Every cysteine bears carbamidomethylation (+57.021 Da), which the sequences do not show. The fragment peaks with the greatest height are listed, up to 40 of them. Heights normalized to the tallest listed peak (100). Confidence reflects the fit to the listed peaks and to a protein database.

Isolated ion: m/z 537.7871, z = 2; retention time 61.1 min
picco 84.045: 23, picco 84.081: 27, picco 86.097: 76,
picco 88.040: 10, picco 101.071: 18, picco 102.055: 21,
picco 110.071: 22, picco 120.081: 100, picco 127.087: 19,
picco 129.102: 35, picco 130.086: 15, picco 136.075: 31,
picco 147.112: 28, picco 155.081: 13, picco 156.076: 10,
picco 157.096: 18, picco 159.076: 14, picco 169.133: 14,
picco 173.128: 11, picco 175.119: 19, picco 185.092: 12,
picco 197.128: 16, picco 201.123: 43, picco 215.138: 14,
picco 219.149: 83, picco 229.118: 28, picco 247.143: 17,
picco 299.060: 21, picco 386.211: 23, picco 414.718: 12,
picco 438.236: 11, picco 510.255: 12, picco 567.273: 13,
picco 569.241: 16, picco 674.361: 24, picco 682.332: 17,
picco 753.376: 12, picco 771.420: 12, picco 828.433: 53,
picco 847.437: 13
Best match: FVGPGGYHLK
Confidence: very likely, 90%
Mods: none; Precursor mass error: -5.7 ppm; Matched intensity: 62%; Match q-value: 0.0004; Organism: Mus musculus; Observed mass: 1073.560 Da; Residues the ladder does not order: F1-V2, G5-L9
Assigned peaks:
84.081  imm(K-NH3)
86.097  imm(L/I)
110.071  imm(H)
120.081  imm(F)
127.087  int. GP-CO
129.102  y1-H2O
130.086  y1-NH3
136.075  imm(Y)
147.112  y1
155.081  int. GP
157.096  int. VG
219.149  a2
247.143  b2
386.211  y7++
414.718  y8++
674.361  y6
771.420  y7
828.433  y8

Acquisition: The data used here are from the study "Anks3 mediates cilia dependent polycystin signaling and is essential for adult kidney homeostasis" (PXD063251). The sample analysed here came from Mus musculus. Sample details: strain: Pkd1 flox/flox; Pax8rtTA; TetOCre; material: primary kidney cell culture; extract: anti-Anks3 immunoprecipitate, 75 kDa gel band. Digestion enzyme: trypsin. The instrument in this experiment was Q Exactive Plus.